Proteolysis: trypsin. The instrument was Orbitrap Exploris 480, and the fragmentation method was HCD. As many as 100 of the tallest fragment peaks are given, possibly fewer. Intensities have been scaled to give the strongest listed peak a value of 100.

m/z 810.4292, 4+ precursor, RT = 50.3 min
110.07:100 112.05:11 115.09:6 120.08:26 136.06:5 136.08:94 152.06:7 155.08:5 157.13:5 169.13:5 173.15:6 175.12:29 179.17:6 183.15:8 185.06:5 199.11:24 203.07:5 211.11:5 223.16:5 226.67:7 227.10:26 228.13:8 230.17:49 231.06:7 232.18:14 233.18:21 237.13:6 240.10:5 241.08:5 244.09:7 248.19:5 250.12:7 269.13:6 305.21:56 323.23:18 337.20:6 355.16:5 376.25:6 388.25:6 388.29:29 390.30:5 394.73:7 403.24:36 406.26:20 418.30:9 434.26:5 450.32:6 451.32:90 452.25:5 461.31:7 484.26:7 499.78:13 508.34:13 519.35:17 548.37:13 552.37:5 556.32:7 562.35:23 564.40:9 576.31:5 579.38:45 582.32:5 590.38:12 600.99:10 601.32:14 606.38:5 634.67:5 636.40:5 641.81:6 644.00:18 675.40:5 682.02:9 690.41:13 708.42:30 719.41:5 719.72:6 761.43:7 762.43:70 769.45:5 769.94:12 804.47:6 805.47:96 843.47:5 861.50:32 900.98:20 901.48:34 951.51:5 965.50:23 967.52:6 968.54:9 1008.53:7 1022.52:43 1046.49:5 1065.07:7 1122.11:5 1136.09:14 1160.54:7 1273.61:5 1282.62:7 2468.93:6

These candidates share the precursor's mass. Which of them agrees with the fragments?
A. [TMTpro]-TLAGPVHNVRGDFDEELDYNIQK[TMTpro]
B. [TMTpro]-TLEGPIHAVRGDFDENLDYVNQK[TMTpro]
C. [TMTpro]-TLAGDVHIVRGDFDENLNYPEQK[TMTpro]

It's C: [TMTpro]-TLAGDVHIVRGDFDENLNYPEQK[TMTpro].

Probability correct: 99%
Ions assigned:
451.32 y1 +K[TMTpro]
579.38 y2 +Q
708.42 y3 +E
805.47 y4 +P
403.24 y4++
968.54 y5 +Y
406.26 b1 +[TMTpro]-T
519.35 b2 +L
590.38 b3 +A
762.43 b5 +GD
861.50 b6 +V
499.78 b7++ +H
556.32 b8++ +I
769.94 b12++
843.47 b13++ +F
900.98 b14++ +D
600.99 b14+++
965.50 b15++ +E
644.00 b15+++
1022.52 b16++ +N
682.02 b16+++
719.72 b17+++ +L
1136.09 b18++ +N
562.35 y2-NH3
690.41 y3-H2O
394.73 y4-NH3++
951.51 y5-NH3
675.40 b10-NH3++
199.11 PE-CO internal
227.10 PE internal
228.13 NL internal
237.13 VH internal
244.09 EN internal
355.16 PEQ internal
110.07 Imm-H
120.08 Imm-F
136.08 Imm-Y
305.21 whole tag
601.32 b14+++ iso1
901.48 b14++ iso1